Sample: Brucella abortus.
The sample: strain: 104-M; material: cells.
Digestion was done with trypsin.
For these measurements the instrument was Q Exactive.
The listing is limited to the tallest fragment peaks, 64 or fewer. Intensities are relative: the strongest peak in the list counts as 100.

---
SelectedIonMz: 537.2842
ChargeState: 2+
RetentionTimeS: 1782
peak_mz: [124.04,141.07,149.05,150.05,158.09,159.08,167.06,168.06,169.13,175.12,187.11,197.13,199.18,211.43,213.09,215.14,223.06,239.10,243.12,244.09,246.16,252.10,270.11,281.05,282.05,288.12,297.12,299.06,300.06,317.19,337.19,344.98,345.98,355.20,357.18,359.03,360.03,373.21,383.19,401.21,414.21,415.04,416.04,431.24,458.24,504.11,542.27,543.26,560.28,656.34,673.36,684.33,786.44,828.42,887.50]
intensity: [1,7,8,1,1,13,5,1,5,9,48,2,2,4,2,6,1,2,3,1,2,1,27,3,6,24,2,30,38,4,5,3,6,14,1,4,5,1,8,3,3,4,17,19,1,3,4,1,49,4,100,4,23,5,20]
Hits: {"GETIIENAAR": "firm, 99%"}
Modifications: none
Calculated mass: 1072.5513 Da
Backbone bonds with an ion: 8 of 9
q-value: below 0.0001
From protein: UDP-N-acetylglucosamine 1-carboxyvinyltransferase (murA, Q57F97)
Labelled peaks: 158.09 -> y1-NH3 | 159.08 -> a2 | 175.12 -> y1 | 197.13 -> internal TI-H2O | 215.14 -> internal TI | 244.09 -> internal EN | 246.16 -> y2 | 270.11 -> b3-H2O | 288.12 -> b3 | 317.19 -> y3 | 337.19 -> y6++ | 357.18 -> internal IEN | 373.21 -> a4 | 383.19 -> b4-H2O | 401.21 -> b4 | 414.21 -> y4-NH3 | 431.24 -> y4 | 542.27 -> y5-H2O | 560.28 -> y5 | 656.34 -> y6-NH3 | 673.36 -> y6 | 786.44 -> y7 | 828.42 -> b8 | 887.50 -> y8